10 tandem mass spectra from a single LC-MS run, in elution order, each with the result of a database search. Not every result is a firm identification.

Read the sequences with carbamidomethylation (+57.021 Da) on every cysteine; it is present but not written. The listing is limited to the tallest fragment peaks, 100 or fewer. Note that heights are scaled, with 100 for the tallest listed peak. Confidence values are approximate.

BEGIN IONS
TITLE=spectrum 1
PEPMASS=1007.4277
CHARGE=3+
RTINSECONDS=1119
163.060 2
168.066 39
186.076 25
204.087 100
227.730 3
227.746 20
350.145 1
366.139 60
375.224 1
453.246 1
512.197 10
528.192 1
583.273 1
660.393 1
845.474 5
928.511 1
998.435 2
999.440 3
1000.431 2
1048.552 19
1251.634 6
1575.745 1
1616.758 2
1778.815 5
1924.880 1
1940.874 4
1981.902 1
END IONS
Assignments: 375.22 y3 +EVK | 660.39 y6 +ATI | 453.25 b5-H2O | 583.27 b6-NH3 | 168.07 ox HexNAc-2H2O | 186.08 ox HexNAc-H2O | 204.09 ox HexNAc | 366.14 ox HexHexNAc | 512.20 ox HexHexNAcFuc | 528.19 ox Hex2HexNAc | 845.47 Y0 | 1048.55 Y1 | 1251.63 Y2 | 1575.75 Y4
Plausible peptides:
1. AN[+2174.7983]ATIEVK [0.90]
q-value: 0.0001
Neutral mass: 3019.261 Da

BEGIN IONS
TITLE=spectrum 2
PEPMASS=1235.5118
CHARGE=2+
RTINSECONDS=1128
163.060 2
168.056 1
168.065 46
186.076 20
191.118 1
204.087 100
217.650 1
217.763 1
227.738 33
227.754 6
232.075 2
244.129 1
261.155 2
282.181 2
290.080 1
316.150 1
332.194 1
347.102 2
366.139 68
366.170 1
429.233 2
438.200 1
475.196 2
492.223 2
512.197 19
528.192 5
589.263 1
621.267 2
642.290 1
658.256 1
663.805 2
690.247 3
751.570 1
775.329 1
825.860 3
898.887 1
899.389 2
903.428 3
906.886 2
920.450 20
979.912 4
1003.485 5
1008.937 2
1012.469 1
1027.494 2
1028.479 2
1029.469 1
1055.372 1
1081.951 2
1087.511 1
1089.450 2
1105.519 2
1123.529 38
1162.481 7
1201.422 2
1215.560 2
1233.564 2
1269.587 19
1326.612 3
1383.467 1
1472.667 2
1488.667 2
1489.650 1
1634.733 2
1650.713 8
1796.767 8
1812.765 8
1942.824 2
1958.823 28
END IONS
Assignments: 261.16 y2 +NK | 332.19 y3 +A | 492.22 y4 +C | 621.27 y5 +E | 429.23 b4 | 589.26 b5 +C | 244.13 y2-NH3 | 475.20 y4-NH3 | 282.18 b3-H2O | 642.29 b6-H2O | 168.07 ox HexNAc-2H2O | 186.08 ox HexNAc-H2O | 204.09 ox HexNAc | 366.14 ox HexHexNAc | 512.20 ox HexHexNAcFuc | 528.19 ox Hex2HexNAc | 663.81 Y2^2+ | 825.86 Y4^2+ | 906.89 Y5^2+ | 920.45 Y0 | 1123.53 Y1 | 1269.59 Y1+Fuc | 1326.61 Y2 | 1472.67 Y2+Fuc | 1488.67 Y3 | 1650.71 Y4 | 1812.77 Y5 | 232.08 CA internal | 290.08 EC internal | 316.15 SVE internal
Plausible peptides:
1. LSVECANK plus an N-glycan near 1550 Da; its composition is open [0.90]
Neutral mass: 2469.009 Da

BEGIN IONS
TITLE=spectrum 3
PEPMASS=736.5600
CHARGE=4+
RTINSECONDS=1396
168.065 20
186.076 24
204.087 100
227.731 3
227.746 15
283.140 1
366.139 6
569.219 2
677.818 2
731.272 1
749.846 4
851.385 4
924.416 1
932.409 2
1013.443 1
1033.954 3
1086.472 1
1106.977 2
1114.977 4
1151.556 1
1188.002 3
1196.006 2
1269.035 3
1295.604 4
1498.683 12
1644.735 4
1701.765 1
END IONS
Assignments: -
Plausible peptides: none found
Neutral mass: 2942.211 Da

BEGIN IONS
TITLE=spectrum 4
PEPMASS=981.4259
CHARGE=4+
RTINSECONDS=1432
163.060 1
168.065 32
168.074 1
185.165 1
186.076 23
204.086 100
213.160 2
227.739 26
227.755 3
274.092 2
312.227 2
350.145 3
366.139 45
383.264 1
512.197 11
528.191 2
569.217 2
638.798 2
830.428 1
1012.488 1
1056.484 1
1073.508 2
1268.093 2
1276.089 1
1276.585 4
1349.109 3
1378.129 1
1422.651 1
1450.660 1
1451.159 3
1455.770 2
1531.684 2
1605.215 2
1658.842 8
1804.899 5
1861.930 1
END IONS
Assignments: 1073.51 y10 | 213.16 b2 +VL | 312.23 b3 +V | 383.26 b4 +A | 1056.48 y10-NH3 | 185.17 a2 | 168.07 ox HexNAc-2H2O | 186.08 ox HexNAc-H2O | 204.09 ox HexNAc | 366.14 ox HexHexNAc | 512.20 ox HexHexNAcFuc | 528.19 ox Hex2HexNAc | 1012.49 Y3^2+ | 1455.77 Y0 | 1658.84 Y1 | 1804.90 Y1+Fuc | 1861.93 Y2
Plausible peptides:
1. VLVAPPSEEANTTK with an N-glycan of about 2467 Da, composition not settled [0.90]
Neutral mass: 3921.674 Da

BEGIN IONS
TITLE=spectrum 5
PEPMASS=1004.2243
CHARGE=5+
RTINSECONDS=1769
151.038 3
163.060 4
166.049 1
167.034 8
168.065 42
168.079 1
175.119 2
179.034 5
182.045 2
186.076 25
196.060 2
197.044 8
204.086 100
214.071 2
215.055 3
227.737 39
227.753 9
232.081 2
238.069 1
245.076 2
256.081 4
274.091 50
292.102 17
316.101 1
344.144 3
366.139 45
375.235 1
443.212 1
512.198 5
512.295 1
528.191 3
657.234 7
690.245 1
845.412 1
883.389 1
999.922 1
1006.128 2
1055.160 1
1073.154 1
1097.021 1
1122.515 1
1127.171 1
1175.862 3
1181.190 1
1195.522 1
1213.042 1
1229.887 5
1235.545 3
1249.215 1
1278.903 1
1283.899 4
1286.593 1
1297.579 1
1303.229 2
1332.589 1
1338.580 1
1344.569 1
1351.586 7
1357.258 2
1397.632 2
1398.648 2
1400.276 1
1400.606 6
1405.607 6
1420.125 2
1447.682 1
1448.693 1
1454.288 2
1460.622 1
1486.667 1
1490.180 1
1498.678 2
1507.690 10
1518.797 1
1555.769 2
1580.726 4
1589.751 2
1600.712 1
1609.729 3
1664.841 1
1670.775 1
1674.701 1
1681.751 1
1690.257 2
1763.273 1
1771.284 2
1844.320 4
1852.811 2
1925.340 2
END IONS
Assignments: 175.12 y1 +R | 375.24 y3 +TV | 512.30 y4 +H | 245.08 b2 +ED | 344.14 b3 +V | 443.21 b4 +V | 1674.70 b14 | 168.07 ox HexNAc-2H2O | 186.08 ox HexNAc-H2O | 204.09 ox HexNAc | 274.09 ox NeuAc-H2O | 292.10 ox NeuAc | 366.14 ox HexHexNAc | 512.20 ox HexHexNAcFuc | 528.19 ox Hex2HexNAc | 657.23 ox HexHexNAcNeuAc | 1073.15 Y2^3+ | 1127.17 Y3^3+ | 1181.19 Y4^3+ | 1507.69 Y1^2+ | 1580.73 Y1+Fuc^2+ | 1690.26 Y3^2+ | 1771.28 Y4^2+
Plausible peptides:
1. EDVVFTCQVEHDSQPAITENHTVR carrying about 2206 Da of N-glycan of unsettled composition [0.90]
Neutral mass: 5016.085 Da

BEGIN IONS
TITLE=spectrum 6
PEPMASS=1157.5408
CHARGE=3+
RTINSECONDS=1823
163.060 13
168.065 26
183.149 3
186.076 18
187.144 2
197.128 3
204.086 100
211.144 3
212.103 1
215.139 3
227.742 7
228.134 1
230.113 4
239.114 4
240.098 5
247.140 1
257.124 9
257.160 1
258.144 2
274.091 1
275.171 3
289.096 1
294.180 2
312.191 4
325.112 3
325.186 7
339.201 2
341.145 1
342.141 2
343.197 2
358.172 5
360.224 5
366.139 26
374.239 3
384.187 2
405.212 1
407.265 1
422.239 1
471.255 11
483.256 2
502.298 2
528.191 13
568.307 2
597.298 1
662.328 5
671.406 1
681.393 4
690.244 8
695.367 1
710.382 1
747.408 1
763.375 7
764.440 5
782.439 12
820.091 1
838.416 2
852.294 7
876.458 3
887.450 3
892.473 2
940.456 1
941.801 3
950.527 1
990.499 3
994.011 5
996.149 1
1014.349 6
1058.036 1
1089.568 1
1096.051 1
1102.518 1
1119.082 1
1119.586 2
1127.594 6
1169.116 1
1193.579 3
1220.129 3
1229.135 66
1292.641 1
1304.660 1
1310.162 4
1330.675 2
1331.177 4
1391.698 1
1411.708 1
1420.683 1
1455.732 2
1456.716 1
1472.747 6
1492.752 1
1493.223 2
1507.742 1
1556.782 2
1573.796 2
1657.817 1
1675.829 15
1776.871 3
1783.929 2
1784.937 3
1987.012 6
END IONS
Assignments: 275.17 y2 +QK | 374.24 y3 +V | 502.30 y4 +Q | 662.33 y5 +C | 763.38 y6 +T | 876.46 y7 +L | 990.50 y8 +N | 1089.57 y9 +V | 1304.66 y11 +SQ | 1472.75 y13 +PA | 1573.80 y14 +T | 1783.93 y16 +PL | 892.47 y16^2+ | 215.14 b2 +IT | 343.20 b3 +Q | 471.26 b4 +Q | 568.31 b5 +P | 681.39 b6 +L | 782.44 b7 +T | 950.53 b9 +PA | 257.16 y2-H2O | 258.14 y2-NH3 | 1455.73 y13-NH3 | 1556.78 y14-NH3 | 197.13 b2-H2O | 325.19 b3-H2O | 187.14 a2 | 168.07 ox HexNAc-2H2O | 186.08 ox HexNAc-H2O | 204.09 ox HexNAc | 366.14 ox HexHexNAc | 528.19 ox Hex2HexNAc | 887.45 Y2^3+ | 1127.59 Y0^2+ | 1229.14 Y1^2+ | 1330.68 Y2^2+ | 1411.71 Y3^2+ | 183.15 PL-CO internal | 211.14 PL internal | 212.10 TQ-H2O internal | 228.13 QV internal | 230.11 TQ internal | 257.12 QQ internal | 289.10 CQ internal | 294.18 PLT-H2O internal | 312.19 PLT internal | 339.20 QPL internal | 358.17 TQQ internal | 384.19 PASQ internal | 483.26 PASQV internal | 597.30 PASQVN internal | 1331.18 Y2^2+ M+1 | 1784.94 y16 M+1
Plausible peptides:
1. ITQQPLTPASQVN[+1216.4229]LTCQVQK [0.90]
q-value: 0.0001
Neutral mass: 3469.601 Da

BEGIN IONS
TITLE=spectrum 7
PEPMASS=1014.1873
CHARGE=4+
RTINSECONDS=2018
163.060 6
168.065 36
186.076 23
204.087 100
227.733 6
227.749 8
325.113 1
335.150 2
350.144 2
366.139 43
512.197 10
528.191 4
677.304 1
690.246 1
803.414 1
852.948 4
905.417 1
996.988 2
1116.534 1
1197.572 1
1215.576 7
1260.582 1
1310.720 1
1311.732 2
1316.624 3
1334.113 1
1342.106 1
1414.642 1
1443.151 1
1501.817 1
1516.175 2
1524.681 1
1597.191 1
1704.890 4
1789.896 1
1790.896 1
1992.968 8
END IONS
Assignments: 335.15 y2 +CR | 677.30 y5 +NVE | 905.42 y7 +EV | 1215.58 y10 +PNV | 1316.62 y11 +T | 1197.57 y10-H2O | 168.07 ox HexNAc-2H2O | 186.08 ox HexNAc-H2O | 204.09 ox HexNAc | 366.14 ox HexHexNAc | 512.20 ox HexHexNAcFuc | 528.19 ox Hex2HexNAc | 996.99 Y1^2+ | 1260.58 Y4^2+ | 1789.90 Y0 | 1992.97 Y1 | 1790.90 Y0 M+1
Plausible peptides:
1. FLNVTPNVEVNVECR carrying about 2264 Da of N-glycan of unsettled composition [0.90]
Neutral mass: 4052.720 Da

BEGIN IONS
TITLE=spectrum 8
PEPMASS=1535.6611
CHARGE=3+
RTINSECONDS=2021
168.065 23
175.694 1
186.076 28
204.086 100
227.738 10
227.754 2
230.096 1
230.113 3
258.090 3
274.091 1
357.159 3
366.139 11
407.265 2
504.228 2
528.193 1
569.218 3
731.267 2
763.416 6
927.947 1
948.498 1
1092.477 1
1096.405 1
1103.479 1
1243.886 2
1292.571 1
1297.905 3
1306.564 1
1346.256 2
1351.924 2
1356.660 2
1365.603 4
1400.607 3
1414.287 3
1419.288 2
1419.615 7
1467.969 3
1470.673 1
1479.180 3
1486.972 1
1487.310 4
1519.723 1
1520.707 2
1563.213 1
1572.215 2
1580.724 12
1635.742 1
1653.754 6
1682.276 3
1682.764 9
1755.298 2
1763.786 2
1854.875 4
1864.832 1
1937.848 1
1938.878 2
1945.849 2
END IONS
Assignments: 407.27 y3 +FIK | 763.42 y6 +PCV | 948.50 y8 +GQ | 1356.66 y12 | 1519.72 y13 +Y | 1854.88 y16 +PTH | 927.95 y16^2+ | 230.11 b2 +TQ | 1103.48 b11 | 168.07 ox HexNAc-2H2O | 186.08 ox HexNAc-H2O | 204.09 ox HexNAc | 366.14 ox HexHexNAc | 528.19 ox Hex2HexNAc | 1479.18 Y0^2+ | 1580.72 Y1^2+ | 1653.75 Y1+Fuc^2+ | 1755.30 Y2+Fuc^2+ | 230.10 PC-CO internal | 258.09 PC internal | 357.16 PCV internal | 504.23 PCVF internal
Plausible peptides:
1. TQLGN[+1647.6132]CSGIGDPTHYGYSTGQPCVFIK [0.90]
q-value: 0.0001
Neutral mass: 4603.961 Da

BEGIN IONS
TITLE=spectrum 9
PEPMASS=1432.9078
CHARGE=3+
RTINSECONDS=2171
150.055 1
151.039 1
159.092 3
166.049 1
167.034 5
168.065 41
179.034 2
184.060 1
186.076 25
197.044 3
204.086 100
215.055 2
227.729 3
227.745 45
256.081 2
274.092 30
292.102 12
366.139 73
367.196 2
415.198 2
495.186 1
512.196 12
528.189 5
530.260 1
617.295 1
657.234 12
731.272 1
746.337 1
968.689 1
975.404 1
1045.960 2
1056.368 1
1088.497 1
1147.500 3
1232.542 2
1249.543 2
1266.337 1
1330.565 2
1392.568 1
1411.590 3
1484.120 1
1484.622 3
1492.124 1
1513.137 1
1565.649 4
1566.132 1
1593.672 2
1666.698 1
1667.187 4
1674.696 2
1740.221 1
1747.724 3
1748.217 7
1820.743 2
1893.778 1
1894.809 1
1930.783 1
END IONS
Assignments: 367.20 y3 +GYK | 530.26 y4 +Y | 617.30 y5 +S | 746.34 y6 +E | 975.40 y8 +ND | 1088.50 y9 +L | 1232.54 y11 +SG | 1392.57 y12 +C | 415.20 b3 +LDW | 168.07 ox HexNAc-2H2O | 186.08 ox HexNAc-H2O | 204.09 ox HexNAc | 274.09 ox NeuAc-H2O | 292.10 ox NeuAc | 366.14 ox HexHexNAc | 512.20 ox HexHexNAcFuc | 528.19 ox Hex2HexNAc | 657.23 ox HexHexNAcNeuAc | 1045.96 Y0^2+ | 1147.50 Y1^2+ | 1492.12 Y5^2+ | 159.09 immonium W
Plausible peptides:
1. LDWLGNCSGLNDESYGYK with an N-glycan of about 2206 Da, composition not settled [0.90]
Neutral mass: 4295.702 Da

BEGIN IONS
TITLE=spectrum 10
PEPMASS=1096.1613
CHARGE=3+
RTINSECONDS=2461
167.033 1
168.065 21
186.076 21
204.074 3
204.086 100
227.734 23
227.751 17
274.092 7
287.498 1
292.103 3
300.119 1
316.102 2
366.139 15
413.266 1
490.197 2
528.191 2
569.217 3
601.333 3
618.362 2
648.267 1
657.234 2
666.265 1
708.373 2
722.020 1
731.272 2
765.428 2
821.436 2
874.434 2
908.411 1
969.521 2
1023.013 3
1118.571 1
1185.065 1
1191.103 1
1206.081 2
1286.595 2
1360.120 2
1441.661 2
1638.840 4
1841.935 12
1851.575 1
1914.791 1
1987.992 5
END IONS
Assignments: 618.36 y5 | 765.43 y6 +F | 490.20 b4 | 648.27 b6 +SA | 874.43 b8 +LI | 601.33 y5-NH3 | 168.07 ox HexNAc-2H2O | 186.08 ox HexNAc-H2O | 204.09 ox HexNAc | 366.14 ox HexHexNAc | 528.19 ox Hex2HexNAc | 1023.01 Y2^2+ | 1185.07 Y4^2+ | 1841.94 Y1 | 1987.99 Y1+Fuc
Plausible peptides:
1. MTQESALIFPFLNK with an N-glycan of about 1648 Da, composition not settled [0.90]
Neutral mass: 3285.462 Da

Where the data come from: The proteins underwent trypsin digestion. Fragmentation used: HCD.